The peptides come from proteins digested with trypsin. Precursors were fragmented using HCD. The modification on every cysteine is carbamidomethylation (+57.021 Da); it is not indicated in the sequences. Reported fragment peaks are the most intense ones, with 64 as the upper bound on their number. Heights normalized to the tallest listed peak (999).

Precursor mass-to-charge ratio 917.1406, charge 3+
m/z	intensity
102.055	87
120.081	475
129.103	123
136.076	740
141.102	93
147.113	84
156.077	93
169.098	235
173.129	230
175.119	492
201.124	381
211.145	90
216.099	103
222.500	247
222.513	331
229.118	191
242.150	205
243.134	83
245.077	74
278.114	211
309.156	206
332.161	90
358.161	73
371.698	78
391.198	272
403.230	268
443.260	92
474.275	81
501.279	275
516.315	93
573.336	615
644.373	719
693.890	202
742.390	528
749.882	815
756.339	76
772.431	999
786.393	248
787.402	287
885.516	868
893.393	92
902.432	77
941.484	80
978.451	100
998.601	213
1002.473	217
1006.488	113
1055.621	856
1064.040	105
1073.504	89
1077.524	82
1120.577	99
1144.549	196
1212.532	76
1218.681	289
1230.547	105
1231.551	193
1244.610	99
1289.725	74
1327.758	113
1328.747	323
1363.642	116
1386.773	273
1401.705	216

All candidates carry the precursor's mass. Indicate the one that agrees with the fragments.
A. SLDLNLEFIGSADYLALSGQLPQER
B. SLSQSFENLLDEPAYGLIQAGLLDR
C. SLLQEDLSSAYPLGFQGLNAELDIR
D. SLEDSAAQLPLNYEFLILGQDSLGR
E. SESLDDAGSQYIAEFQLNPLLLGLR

Select B (SLSQSFENLLDEPAYGLIQAGLLDR). Matching b and y ions: 2 for A, 18 for B, 4 for C, 3 for D and 1 for E.

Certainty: confident
Marked peaks: y(7)+ 772.43; y(8)+ 885.52; y(10)+ 1055.62; imm Y 136.08; y(6)+ 644.37; y(5)+ 573.34; y(1)+ 175.12; imm F 120.08; b(2)+ 201.12; y(11)+ 1218.68; y(13)+ 1386.77; y(3)+ 403.23; internal-PA 169.10; a(2)+ 173.13; y(9)+ 998.60; internal-IQ 242.15; y(13)++ 693.89; internal-LD 229.12; b(12)+ 1363.64; b(9)+ 1006.49; internal-SQ 216.10; internal-PA-CO 141.10; y(4)+ 516.32; y(8)++ 443.26; b(8)+ 893.39; internal-PAY 332.16; imm E 102.06; y(12)+ 1289.73; internal-DE 245.08; internal-LDE 358.16